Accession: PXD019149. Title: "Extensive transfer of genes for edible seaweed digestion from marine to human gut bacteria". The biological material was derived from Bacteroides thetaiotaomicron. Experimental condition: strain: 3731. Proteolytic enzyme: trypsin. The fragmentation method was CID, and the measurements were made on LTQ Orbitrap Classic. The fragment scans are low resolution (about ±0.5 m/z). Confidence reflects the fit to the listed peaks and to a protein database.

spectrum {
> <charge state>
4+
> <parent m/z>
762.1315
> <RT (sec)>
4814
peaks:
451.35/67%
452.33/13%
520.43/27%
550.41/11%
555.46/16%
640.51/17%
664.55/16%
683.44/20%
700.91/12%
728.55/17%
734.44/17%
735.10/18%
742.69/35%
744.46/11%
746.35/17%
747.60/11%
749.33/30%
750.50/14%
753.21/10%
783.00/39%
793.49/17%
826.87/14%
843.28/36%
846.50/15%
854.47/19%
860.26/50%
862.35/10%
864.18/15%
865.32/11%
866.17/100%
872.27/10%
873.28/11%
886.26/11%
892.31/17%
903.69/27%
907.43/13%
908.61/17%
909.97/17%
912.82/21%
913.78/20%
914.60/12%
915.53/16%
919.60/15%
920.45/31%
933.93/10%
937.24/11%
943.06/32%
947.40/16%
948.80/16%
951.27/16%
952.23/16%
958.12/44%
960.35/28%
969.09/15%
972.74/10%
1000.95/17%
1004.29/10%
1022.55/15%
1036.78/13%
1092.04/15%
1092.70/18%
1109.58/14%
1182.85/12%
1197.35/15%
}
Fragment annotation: [(451.35, "y3"), (550.41, "y4"), (664.55, "y5"), (793.49, "y6"), (908.61, "y7"), (1022.55, "y8"), (1109.58, "y9"), (555.46, "y9^2+"), (969.09, "b18^2+"), (452.33, "y3 13C")]
Peptide matches:
1. TTVLTTVEAFMEAVKDSLSNDENVYLR 0.99
Error: -1.4 ppm; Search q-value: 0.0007; Protein: Integration host factor subunit beta (hup1, A0A0P0F3K5); Position in protein: 19-45; Species: Bacteroides thetaiotaomicron